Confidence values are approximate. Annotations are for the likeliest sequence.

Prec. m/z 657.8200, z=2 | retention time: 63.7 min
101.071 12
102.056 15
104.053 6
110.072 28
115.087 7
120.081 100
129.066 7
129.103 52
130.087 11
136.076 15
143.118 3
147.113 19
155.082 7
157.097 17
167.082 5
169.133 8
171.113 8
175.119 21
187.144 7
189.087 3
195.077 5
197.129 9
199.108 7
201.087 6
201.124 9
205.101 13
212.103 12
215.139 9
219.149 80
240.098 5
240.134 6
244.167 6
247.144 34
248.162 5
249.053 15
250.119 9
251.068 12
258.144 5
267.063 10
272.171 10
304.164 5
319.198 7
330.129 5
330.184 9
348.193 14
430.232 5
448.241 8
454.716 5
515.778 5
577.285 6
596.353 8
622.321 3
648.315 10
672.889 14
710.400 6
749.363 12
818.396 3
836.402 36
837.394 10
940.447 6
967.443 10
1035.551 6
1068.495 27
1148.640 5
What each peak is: 120.081 imm F, 219.149 a2, 129.103 y1-H2O, 836.402 y8, 247.144 b2, 1068.495 y10, 147.113 y1, 102.056 imm E, 348.193 b3, 749.363 y7, 130.087 y1-NH3, 967.443 y9, 648.315 y6, 330.184 b3-H2O, 201.124 internal VT, 448.241 y4, 319.198 y3, 104.053 imm M, 201.087 internal AE, 577.285 y5, 430.232 y4-H2O, 330.129 internal AEE, 248.162 y2, 189.087 internal ST, 818.396 y8-H2O
Peptide: FVTMSTAEEATK, 99%
Modifications: none; Elemental formula: C56H91N13O21S; Share of listed intensity explained: 59%; Bonds covered: 10 of 11; Source protein: Scaffold attachment factor B1 (SAFB, Q15424); Protein positions: 451-462; Species: Homo sapiens; Precursor neutral mass: 1313.625 Da; Residues the ladder does not order: F1-V2

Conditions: The sample analysed here came from Homo sapiens. Conditions of this sample: material: colon mucosa biopsy (sigmoid); clinical group: ulcerative colitis (non-inflamed tissue); method: nanoLC C18, Q Exactive Plus, positive DDA, label-free. Ion dissociation was performed by HCD.